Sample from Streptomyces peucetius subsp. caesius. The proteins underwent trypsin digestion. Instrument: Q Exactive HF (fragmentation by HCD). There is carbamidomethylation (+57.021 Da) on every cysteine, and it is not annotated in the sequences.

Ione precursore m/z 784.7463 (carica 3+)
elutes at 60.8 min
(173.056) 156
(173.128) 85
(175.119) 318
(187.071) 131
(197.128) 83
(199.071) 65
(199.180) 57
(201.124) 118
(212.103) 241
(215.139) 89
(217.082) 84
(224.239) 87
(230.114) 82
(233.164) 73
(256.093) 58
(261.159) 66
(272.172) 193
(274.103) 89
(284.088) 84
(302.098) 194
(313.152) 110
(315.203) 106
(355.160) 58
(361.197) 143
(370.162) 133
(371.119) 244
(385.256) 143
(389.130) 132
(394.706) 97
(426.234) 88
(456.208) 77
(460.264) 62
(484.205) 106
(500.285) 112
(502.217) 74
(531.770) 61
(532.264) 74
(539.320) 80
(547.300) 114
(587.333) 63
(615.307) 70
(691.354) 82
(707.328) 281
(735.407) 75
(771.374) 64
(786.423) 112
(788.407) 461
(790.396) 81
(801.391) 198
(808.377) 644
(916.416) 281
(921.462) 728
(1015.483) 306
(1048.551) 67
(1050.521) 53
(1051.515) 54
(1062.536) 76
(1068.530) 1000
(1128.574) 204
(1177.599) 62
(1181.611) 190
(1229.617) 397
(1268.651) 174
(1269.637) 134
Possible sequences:
* QRLPFYQEIEFLPPQQYR	0.90
Modified residues: none
Chemical formula: C111H162N28O29
Calculated monoisotopic mass: 2351.2063 Da
Bonds covered: 6 of 17
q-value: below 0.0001
Precursor neutral mass: 2351.217 Da
Order not fixed by the main ion series: Q1-E8, F11-L12, P14-Y17
Fragment ions:
(173.056) 156 "none"
(173.128) 85 "none"
(175.119) 318 "y1"
(187.071) 131 "none"
(197.128) 83 "none"
(199.071) 65 "none"
(199.180) 57 "none"
(201.124) 118 "none"
(212.103) 241 "none"
(215.139) 89 "none"
(217.082) 84 "none"
(224.239) 87 "none"
(230.114) 82 "none"
(233.164) 73 "none"
(256.093) 58 "none"
(261.159) 66 "none"
(272.172) 193 "none"
(274.103) 89 "none"
(284.088) 84 "none"
(302.098) 194 "none"
(313.152) 110 "none"
(315.203) 106 "none"
(355.160) 58 "none"
(361.197) 143 "none"
(370.162) 133 "none"
(371.119) 244 "none"
(385.256) 143 "none"
(389.130) 132 "none"
(394.706) 97 "y6^2+"
(426.234) 88 "none"
(456.208) 77 "none"
(460.264) 62 "none"
(484.205) 106 "none"
(500.285) 112 "none"
(502.217) 74 "none"
(531.770) 61 "b8^2+"
(532.264) 74 "none"
(539.320) 80 "none"
(547.300) 114 "none"
(587.333) 63 "none"
(615.307) 70 "none"
(691.354) 82 "y5"
(707.328) 281 "none"
(735.407) 75 "none"
(771.374) 64 "y6-NH3"
(786.423) 112 "none"
(788.407) 461 "y6"
(790.396) 81 "none"
(801.391) 198 "none"
(808.377) 644 "none"
(916.416) 281 "none"
(921.462) 728 "none"
(1015.483) 306 "none"
(1048.551) 67 "y8"
(1050.521) 53 "none"
(1051.515) 54 "none"
(1062.536) 76 "b8"
(1068.530) 1000 "none"
(1128.574) 204 "none"
(1177.599) 62 "y9"
(1181.611) 190 "none"
(1229.617) 397 "none"
(1268.651) 174 "none"
(1269.637) 134 "none"
Another precursor seems to contribute: DGESLFLTCSVWR, 2+, precursor 785.38. Ions: b2 = 173.056, b3 = 302.098, y2 = 361.197, b4 = 389.130, y3 = 460.264, b5 = 502.217, y4 = 547.300, y5 = 707.328, y6 = 808.377, y7 = 921.462, y8 = 1068.530, y9 = 1181.611, y10 = 1268.651